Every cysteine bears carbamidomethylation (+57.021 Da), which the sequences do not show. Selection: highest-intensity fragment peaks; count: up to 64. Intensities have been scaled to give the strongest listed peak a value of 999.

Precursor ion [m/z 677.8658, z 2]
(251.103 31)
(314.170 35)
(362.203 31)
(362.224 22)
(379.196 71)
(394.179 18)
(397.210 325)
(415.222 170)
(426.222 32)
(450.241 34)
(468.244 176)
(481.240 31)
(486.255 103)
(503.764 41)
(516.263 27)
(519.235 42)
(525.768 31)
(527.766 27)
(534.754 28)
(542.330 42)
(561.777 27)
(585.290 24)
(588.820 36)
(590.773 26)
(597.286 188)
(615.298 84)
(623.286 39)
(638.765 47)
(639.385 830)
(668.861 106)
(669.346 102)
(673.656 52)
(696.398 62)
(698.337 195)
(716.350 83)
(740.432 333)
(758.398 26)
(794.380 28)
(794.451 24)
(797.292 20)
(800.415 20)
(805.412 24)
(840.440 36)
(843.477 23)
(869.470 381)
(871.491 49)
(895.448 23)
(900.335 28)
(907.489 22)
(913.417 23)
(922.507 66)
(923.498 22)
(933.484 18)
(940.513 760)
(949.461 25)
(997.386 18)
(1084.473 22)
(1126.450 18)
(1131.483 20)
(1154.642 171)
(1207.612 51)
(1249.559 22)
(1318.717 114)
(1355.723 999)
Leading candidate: EAK(+86.04)AETPGPQIK
Confidence: 90%
PTMs: hydroxyisobutyrylation on K3 | Elemental formula: C59H99N15O21 | Calculated monoisotopic mass: 1353.7140 Da | Error: +2.3 ppm | Source protein: Nuclear migration protein nudC (Nudc, O35685) | Location: 94-105
Annotated peaks: y5+ 542.330 | y6+ 639.385 | y7+ 740.432 | y8+ 869.470 | y9+ 940.513 | y10+ 1154.642 | b3+ 415.222 | b4+ 486.255 | b5+ 615.298 | b6+ 716.350 | y7-NH3++ 362.203 | y9-H2O+ 922.507 | y9-NH3+ 923.498 | b3-H2O+ 397.210 | b4-H2O+ 468.244 | b5-H2O+ 597.286 | b6-H2O+ 698.337 | b9-H2O+ 949.461 | p-H2O++ 668.861 | p-NH3++ 669.346 | internal K(+86.04)AET 516.263

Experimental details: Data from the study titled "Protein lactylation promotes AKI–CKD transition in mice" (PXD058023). Material from Mus musculus was analysed. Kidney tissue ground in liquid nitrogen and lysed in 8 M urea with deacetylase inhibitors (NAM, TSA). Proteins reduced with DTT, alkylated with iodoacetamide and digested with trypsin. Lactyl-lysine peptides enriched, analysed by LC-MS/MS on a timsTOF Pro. Conditions of this sample: material: kidney. Digestion protease: trypsin. Measured on timsTOF Pro. Fragments with a clear isotope pattern were recalculated as singly charged ions.